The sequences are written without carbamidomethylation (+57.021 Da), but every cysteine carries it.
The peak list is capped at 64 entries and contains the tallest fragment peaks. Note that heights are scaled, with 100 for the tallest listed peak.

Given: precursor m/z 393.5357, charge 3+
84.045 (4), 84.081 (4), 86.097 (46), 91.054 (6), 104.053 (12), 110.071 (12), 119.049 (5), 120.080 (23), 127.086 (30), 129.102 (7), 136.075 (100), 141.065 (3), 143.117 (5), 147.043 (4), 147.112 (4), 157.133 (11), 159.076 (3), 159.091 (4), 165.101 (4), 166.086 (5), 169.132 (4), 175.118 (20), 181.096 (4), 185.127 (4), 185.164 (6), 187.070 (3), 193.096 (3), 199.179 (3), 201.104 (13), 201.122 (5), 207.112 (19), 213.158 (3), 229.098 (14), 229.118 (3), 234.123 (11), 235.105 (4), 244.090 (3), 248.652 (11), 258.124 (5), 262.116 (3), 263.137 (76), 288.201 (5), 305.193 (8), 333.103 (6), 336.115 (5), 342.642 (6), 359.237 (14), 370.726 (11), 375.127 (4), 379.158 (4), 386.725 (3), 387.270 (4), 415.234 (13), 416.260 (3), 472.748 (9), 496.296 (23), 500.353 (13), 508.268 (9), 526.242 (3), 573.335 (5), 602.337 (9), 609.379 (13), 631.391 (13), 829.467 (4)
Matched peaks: 86.097 -> immonium L/I | 110.071 -> immonium H | 136.075 -> immonium Y | 157.133 -> int AL-28 | 159.076 -> int AD-28 | 175.118 -> y1 | 185.127 -> int AL | 187.070 -> int AD | 207.112 -> a2 | 235.105 -> b2 | 244.090 -> int ADG | 248.652 -> y4^2+ | 288.201 -> y2 | 305.193 -> y5^2+ | 336.115 -> int DGY | 359.237 -> y3 | 386.725 -> y6^2+ | 415.234 -> y7^2+ | 472.748 -> y8^2+ | 496.296 -> y4 | 508.268 -> y9^2+ | 609.379 -> y5 | 829.467 -> y7
Proposed peptide: YADGYLHALR
ID confidence: high, 90%
Lower-ranked matches: YADGYIHALR (very low, 5%)
Mods: none
Chemical formula: C54H79N15O15
Theoretical neutral mass: 1177.5880 Da
Bonds covered: 9 of 9
Neutral mass: 1177.585 Da
Residues whose order the peaks leave open: none

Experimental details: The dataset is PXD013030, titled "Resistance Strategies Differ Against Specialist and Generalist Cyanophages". Experimental condition: organism: Synechococcus; treatment: cyanophage infection. Proteins were subjected to digestion with trypsin. Run on Q Exactive, fragmented with HCD.